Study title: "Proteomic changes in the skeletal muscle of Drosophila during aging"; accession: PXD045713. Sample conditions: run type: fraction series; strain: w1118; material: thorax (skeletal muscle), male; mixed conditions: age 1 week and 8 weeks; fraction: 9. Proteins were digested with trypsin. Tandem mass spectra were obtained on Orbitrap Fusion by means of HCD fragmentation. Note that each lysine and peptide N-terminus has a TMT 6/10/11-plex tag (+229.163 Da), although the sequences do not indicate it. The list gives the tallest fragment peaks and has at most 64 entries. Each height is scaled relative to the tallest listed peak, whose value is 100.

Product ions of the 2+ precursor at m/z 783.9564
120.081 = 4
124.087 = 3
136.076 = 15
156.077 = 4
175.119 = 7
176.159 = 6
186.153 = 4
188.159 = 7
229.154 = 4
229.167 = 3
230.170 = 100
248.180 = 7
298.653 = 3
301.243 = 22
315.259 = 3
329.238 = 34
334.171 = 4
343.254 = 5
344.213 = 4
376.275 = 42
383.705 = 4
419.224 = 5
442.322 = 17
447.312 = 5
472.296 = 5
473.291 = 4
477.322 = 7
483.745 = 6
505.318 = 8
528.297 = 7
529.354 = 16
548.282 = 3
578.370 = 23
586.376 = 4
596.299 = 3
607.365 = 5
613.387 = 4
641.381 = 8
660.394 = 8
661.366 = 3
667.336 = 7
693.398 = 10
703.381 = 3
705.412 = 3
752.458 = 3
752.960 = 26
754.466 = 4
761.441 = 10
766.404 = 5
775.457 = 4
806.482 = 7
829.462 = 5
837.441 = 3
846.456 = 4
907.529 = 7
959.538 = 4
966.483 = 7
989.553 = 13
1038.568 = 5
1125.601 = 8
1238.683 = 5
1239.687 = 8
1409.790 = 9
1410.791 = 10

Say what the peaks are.
376.275 y(1) +K; 477.322 y(2) +T; 578.370 y(3) +T; 693.398 y(4) +D; 806.482 y(5) +L; 907.529 y(6) +T; 1038.568 y(7) +M; 1125.601 y(8) +S; 1238.683 y(9) +L; 329.238 b(1) +V; 442.322 b(2) +L; 529.354 b(3) +S; 660.394 b(4) +M; 761.441 b(5) +T; 989.553 b(7) +LD; 301.243 a(1); 230.170 cleaved tag; 1239.687 y(9) M+1

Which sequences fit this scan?
VLSMTLDTTK [probable]

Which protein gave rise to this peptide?
Proteasome subunit alpha type-4 (Prosalpha3, P18053), residues 199 to 208.

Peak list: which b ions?
b1, b2, b3, b4, b5 and b7.